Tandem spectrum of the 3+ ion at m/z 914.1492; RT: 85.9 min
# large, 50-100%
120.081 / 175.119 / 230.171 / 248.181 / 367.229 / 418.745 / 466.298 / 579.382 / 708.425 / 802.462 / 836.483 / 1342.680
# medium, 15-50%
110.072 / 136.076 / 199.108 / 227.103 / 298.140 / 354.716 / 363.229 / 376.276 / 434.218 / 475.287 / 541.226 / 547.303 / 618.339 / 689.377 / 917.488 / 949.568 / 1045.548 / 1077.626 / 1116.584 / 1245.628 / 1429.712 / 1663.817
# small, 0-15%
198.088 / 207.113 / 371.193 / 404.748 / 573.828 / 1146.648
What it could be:
1. (tmt)-HVLEQLQSFSPEAQDLAALMQR (secure, 99%)
Modified residues: a TMT 6/10/11-plex tag on the N-terminus
Formula: C117[13C]4H195N32[15N]O37S
Precursor error: +1.5 ppm
Intensity explained: 88%
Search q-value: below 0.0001
From protein: Fructose-1,6-bisphosphatase class 1 (fbp, Q59943)
Organism: Synechococcus elongatus
Residues whose order the peaks leave open: S8-F9, M20-Q21
Peak labels: {"y(1)": 175.119, "y(3)": 434.218, "y(4)": 547.303, "y(5)": 618.339, "y(6)": 689.377, "y(7)": 802.462, "y(8)": 917.488, "y(9)": 1045.548, "y(10)": 1116.584, "y(11)": 1245.628, "y(12)": 1342.680, "y(13)": 1429.712, "y(15)": 1663.817, "b(1)": 367.229, "b(2)": 466.298, "b(3)": 579.382, "b(4)": 708.425, "b(4)^2+": 354.716, "b(5)": 836.483, "b(5)^2+": 418.745, "b(6)": 949.568, "b(6)^2+": 475.287, "b(7)": 1077.626, "b(8)-18": 1146.648, "b(8)-18^2+": 573.828, "internal-PE-28": 199.108, "internal-PE": 227.103, "internal-PEA": 298.140, "internal-LEQ": 371.193, "internal-PEAQD": 541.226, "immonium H": 110.072, "immonium F": 120.081, "cleaved tag": 230.171}

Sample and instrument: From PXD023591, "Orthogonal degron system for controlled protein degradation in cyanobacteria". The origin of the sample is Synechococcus elongatus PCC 7942 = FACHB-805. Sample conditions: strain: PCC 7942; method: TMT labelling, nanoLC-MS/MS Q Exactive HF-X, HCD DDA; mixed conditions: uninduced, 2 h induced, 4 h induced degron system (3 replicates each). Protein digestion was performed with trypsin.